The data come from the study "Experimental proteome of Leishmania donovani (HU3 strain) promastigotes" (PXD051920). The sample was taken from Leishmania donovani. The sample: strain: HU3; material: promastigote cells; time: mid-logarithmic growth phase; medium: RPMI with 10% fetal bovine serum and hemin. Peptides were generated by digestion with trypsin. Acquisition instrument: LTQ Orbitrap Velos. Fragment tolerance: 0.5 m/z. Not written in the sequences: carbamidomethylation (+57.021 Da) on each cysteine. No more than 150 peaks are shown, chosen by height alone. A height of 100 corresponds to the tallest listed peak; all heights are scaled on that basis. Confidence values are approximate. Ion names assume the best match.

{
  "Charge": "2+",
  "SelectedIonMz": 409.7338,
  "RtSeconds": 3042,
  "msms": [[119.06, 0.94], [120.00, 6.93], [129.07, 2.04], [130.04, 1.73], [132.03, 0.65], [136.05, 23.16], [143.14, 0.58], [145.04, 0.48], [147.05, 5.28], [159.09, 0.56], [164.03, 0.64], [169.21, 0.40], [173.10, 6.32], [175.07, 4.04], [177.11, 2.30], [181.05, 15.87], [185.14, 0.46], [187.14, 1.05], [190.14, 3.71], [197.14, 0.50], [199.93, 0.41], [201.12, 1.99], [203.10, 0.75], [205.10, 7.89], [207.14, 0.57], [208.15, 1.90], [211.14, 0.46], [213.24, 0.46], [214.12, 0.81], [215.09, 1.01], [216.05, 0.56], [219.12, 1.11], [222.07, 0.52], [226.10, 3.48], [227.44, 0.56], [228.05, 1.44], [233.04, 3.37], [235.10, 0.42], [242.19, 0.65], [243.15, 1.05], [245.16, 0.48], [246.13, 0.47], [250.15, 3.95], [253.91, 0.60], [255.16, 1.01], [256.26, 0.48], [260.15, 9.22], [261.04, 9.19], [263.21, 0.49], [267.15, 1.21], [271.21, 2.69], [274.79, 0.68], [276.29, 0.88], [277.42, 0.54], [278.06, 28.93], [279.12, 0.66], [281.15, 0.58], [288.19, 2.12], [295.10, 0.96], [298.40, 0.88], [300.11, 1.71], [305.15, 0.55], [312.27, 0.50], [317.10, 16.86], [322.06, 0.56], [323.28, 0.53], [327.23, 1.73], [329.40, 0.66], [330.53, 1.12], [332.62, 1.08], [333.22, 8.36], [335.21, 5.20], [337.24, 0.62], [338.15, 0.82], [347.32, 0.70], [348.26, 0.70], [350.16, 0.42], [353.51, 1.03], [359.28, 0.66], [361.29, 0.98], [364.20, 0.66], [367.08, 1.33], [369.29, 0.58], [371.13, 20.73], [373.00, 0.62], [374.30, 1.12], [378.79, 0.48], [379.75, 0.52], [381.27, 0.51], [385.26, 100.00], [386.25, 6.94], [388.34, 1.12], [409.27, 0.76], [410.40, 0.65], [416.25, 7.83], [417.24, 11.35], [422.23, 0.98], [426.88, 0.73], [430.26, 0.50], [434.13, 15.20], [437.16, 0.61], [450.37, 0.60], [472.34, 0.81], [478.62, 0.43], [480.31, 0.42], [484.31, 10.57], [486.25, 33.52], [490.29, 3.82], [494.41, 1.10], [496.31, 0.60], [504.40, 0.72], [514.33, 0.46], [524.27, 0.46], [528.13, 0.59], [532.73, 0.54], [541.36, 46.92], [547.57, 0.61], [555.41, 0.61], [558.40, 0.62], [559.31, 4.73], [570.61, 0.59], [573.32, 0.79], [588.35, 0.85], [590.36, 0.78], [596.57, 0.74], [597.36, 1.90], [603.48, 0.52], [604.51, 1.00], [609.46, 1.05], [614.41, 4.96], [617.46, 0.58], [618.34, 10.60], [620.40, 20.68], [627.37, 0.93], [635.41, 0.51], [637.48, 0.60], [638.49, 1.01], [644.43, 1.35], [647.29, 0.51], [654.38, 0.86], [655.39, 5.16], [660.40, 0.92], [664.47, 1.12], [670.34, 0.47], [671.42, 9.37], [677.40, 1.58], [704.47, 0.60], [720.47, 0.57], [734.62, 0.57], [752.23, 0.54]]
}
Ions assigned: 175.07 [y1 +R], 288.19 [y2 +I], 385.26 [y3 +P], 484.31 [y4 +V], 541.36 [y5 +G], 655.39 [y6 +N], 278.06 [b2 +YN], 335.21 [b3 +G], 434.13 [b4 +V], 260.15 [b2-H2O], 317.10 [b3-H2O], 416.25 [b4-H2O], 417.24 [b4-NH3], 250.15 [a2], 386.25 [y3 13C]
Interpretation: YNGVPIR
Conf.: 0.99
Modifications: none | Elemental formula: C37H59N11O10 | Calculated mass: 817.4446 Da | Precursor mass error: +10.3 ppm | Share of listed intensity explained: 48% | Bond coverage: 6 of 6 | Protein: 60S ribosomal protein L6 (CGC20_11040, A0A3Q8IAA6) | Observed mass: 817.453 Da